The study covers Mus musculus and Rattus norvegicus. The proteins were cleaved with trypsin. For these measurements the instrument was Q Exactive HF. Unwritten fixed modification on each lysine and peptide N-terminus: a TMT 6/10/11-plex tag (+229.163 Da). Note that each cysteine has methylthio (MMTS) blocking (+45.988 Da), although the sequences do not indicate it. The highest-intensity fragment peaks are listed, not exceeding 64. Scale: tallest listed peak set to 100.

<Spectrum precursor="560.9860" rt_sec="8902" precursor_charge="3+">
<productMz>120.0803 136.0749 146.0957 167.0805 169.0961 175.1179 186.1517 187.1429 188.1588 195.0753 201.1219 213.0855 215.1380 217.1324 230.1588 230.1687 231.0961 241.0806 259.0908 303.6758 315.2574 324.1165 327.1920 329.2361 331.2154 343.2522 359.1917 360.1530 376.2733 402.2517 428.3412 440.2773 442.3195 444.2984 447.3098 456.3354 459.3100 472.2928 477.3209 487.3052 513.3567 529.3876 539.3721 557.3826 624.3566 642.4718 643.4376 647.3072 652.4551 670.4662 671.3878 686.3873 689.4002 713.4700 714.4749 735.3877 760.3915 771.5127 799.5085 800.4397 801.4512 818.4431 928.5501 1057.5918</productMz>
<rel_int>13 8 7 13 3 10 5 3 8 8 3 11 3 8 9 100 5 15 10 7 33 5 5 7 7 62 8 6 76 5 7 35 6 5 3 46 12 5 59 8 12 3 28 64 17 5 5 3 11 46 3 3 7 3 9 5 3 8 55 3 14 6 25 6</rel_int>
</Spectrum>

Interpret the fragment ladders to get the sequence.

Precursor m/z 560.9860, charge 3+, neutral mass 1679.936 Da.

y ladder (C-terminus first), start = water + proton (19.018):
y1 376.2733: +357.2555 = K(+229.16)
y2 477.3209: +101.0476 = T
y3 624.3566: +147.0357 = M(+15.99)
MH+ exceeds the last y ion by 1056.59, corresponding to residues left unassigned

b ladder from the N-terminus, baseline proton = 1.007:
b1 343.2522: +342.2449 = L/I with the terminal +229.16
b2 456.3354: +113.0832 = L/I
b3 557.3826: +101.0472 = T
b4 670.4662: +113.0836 = L/I
b5 799.5085: +129.0423 = E
b6 928.5501: +129.0416 = E
b7 1057.5918: +129.0417 = E
Difference between MH+ less water and the last b ion: 605.34 = residues left unassigned

The peptide in the match is LITLEEEM[Oxidation]TK, at 1679.942 Da by calculation. The mass differences alone cannot distinguish L from I.

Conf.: 0.99
Fragment assignments: 187.1429: IT-CO internal | 215.1380: IT internal | 230.1588: y2-H2O++ | 230.1687: cleaved tag | 231.0961: EE-CO internal | 241.0806: EE-H2O internal | 259.0908: EE internal | 303.6758: y3-H2O++ | 315.2574: a1 | 343.2522: b1 | 376.2733: y1 | 428.3412: a2 | 456.3354: b2 | 459.3100: y2-H2O | 477.3209: y2 | 529.3876: a3 | 539.3721: b3-H2O | 557.3826: b3 | 624.3566: y3 | 642.4718: a4 | 652.4551: b4-H2O | 670.4662: b4 | 689.4002: y4-CH4SO | 735.3877: y4-H2O | 771.5127: a5 | 799.5085: b5 | 818.4431: y5-CH4SO | 928.5501: b6 | 1057.5918: b7